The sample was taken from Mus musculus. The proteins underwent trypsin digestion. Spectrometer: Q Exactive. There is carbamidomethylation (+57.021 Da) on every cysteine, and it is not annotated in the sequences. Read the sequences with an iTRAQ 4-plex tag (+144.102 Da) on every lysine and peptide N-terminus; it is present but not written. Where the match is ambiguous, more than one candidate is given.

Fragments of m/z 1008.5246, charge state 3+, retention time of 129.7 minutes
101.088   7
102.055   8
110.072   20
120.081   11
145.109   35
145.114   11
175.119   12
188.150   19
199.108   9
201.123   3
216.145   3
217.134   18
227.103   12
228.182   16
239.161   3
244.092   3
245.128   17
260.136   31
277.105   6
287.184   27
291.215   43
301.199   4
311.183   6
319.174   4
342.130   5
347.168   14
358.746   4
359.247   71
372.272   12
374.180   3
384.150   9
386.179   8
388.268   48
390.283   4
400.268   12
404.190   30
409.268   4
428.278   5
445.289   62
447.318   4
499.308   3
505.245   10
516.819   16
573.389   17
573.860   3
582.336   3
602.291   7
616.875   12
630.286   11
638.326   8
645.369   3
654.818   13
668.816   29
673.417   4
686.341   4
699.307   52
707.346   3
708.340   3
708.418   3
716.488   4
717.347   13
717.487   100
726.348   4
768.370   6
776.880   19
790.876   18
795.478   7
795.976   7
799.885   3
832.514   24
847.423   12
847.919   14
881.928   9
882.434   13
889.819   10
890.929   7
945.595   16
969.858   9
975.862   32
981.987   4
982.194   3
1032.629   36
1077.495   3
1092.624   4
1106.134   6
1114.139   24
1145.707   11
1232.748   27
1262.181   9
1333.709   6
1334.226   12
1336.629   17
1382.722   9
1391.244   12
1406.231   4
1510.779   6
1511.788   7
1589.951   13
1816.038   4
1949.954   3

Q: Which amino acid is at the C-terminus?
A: That is lysine (K).

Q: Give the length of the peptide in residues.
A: The peptide has 24 residues.

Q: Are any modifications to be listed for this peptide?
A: Yes. To be listed: phosphorylation on S6.

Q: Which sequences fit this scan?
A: DSGPES(+79.97)PGRTPEPFLSLSLDKGPK
Match confidence: near certain

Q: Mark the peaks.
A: 291.215 y1, 388.268 y2, 445.289 y3, 717.487 y4, 359.247 y4²⁺, 832.514 y5, 945.595 y6, 1032.629 y7, 516.819 y7²⁺, 1145.707 y8, 1232.748 y9, 616.875 y9²⁺, 673.417 y10²⁺, 1589.951 y12, 795.478 y12²⁺, 1816.038 y14, 1114.139 y18²⁺, 1382.722 y23²⁺, 260.136 b1, 347.168 b2, 404.190 b3, 630.286 b5, 386.179 b3-H2O, 699.307 b6-H3PO4, 505.245 b9-H3PO4²⁺, 1336.629 b12-H3PO4, 668.816 b12-H3PO4²⁺, 717.347 b13-H3PO4²⁺, 790.876 b14-H3PO4²⁺, 847.423 b15-H3PO4²⁺, 890.929 b16-H3PO4²⁺, 319.174 a2, 602.291 a5, 975.862 prec-H3PO4³⁺, 199.108 internal-TP, 201.123 internal-LS, 217.134 internal-PF-CO, 227.103 internal-PE, 245.128 internal-PF, 311.183 internal-PGR, 638.326 internal-PGRTPE, 102.055 Imm-E, 120.081 Imm-F, 145.109 cleaved tag, 795.976 y12²⁺ iso1, 847.919 b15-H3PO4²⁺ iso1